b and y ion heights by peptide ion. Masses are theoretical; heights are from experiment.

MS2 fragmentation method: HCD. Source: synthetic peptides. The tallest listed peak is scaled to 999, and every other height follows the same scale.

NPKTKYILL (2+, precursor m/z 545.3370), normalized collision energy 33
132.102 360 [y1]
212.103 70 [b2]
245.186 999 [y2]
340.198 110 [b3]
423.248 330 [b7^2+]
439.789 160 [y7^2+]
441.246 100 [b4]
479.790 330 [b8^2+]
488.315 440 [y8^2+]
569.341 130 [b5]
649.428 110 [y5]
732.404 400 [b6]
750.476 350 [y6]
845.488 729 [b7]
878.571 170 [y7]
958.572 100 [b8]

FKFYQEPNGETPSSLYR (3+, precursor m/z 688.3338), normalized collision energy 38
175.119 160 [y1]
276.171 150 [b2]
338.182 70 [y2]
361.695 180 [y6^2+]
423.239 110 [b3]
451.266 50 [y3]
538.298 180 [y4]
586.302 40 [b4]
625.330 470 [y5]
714.361 20 [b5]
722.383 999 [y6]
823.431 220 [y7]
843.404 70 [b6]
952.473 60 [y8]
1009.495 100 [y9]
1123.538 50 [y10]
1220.591 40 [y11]

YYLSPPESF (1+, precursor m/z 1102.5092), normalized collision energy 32
166.086 20 [y1]
253.118 20 [y2]
327.134 80 [b2]
440.218 20 [b3]
479.214 190 [y4]
576.266 999 [y5]
663.298 30 [y6]

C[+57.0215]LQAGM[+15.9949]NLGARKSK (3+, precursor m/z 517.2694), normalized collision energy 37
147.113 121 [y1]
234.145 192 [y2]
274.122 484 [b2]
323.703 40 [y6^2+]
362.240 61 [y3]
380.245 50 [y7^2+]
402.181 262 [b3]
437.267 121 [y8^2+]
510.785 111 [y9^2+]
530.239 20 [b5]
539.295 333 [y10^2+]
574.814 525 [y11^2+]
638.843 262 [y12^2+]
646.399 999 [y6]
677.275 20 [b6]
695.385 71 [y13^2+]
702.348 10 [b13^2+]
759.484 242 [y7]
791.317 10 [b7]
873.526 222 [y8]
1077.583 71 [y10]
1148.620 40 [y11]

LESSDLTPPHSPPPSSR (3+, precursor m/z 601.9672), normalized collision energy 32
175.119 30 [y1]
243.134 350 [b2]
320.674 30 [y6^2+]
330.166 50 [b3]
417.198 20 [b4]
432.720 90 [y8^2+]
446.236 20 [y4]
481.246 70 [y9^2+]
529.773 999 [y10^2+]
532.225 10 [b5]
543.289 60 [y5]
580.296 90 [y11^2+]
636.838 20 [y12^2+]
640.341 340 [y6]
694.352 30 [y13^2+]
727.373 140 [y7]
728.359 60 [b14^2+]
737.868 40 [y14^2+]
781.384 180 [y15^2+]
845.905 40 [y16^2+]
864.432 40 [y8]
961.485 90 [y9]
1058.538 220 [y10]
1159.585 20 [y11]

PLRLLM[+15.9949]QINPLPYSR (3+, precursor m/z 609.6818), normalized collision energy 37
175.119 110 [y1]
211.144 70 [b2]
261.637 60 [y4^2+]
262.151 30 [y2]
297.210 60 [b5^2+]
366.706 30 [y6^2+]
367.245 110 [b3]
370.728 260 [b6^2+]
425.214 50 [y3]
434.757 270 [b7^2+]
480.329 60 [b4]
491.299 30 [b8^2+]
522.267 999 [y4]
548.321 70 [b9^2+]
593.413 210 [b5]
596.847 30 [b10^2+]
635.351 90 [y5]
732.404 989 [y6]
740.449 340 [b6]
846.447 490 [y7]
868.507 330 [b7]
959.531 50 [y8]
981.591 50 [b8]
1095.634 90 [b9]

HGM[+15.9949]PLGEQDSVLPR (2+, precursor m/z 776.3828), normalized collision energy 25
195.088 285 [b2]
342.123 428 [b3]
571.356 285 [y5]
605.825 285 [y11^2+]
679.343 285 [y12^2+]
1000.506 285 [y9]
1210.643 999 [y11]
1357.678 143 [y12]

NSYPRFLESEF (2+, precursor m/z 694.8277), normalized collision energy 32
166.086 699 [y1]
202.082 340 [b2]
295.129 50 [y2]
365.146 260 [b3]
618.299 60 [b5]
765.368 60 [b6]
878.452 200 [b7]
1007.495 519 [b8]
1024.510 999 [y8]
1094.526 200 [b9]
1187.573 120 [y9]
1223.569 230 [b10]

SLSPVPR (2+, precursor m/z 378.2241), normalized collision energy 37
175.119 320 [y1]
201.123 410 [b2]
234.650 230 [y4^2+]
272.172 999 [y2]
288.155 30 [b3]
371.240 260 [y3]
468.293 759 [y4]
555.325 769 [y5]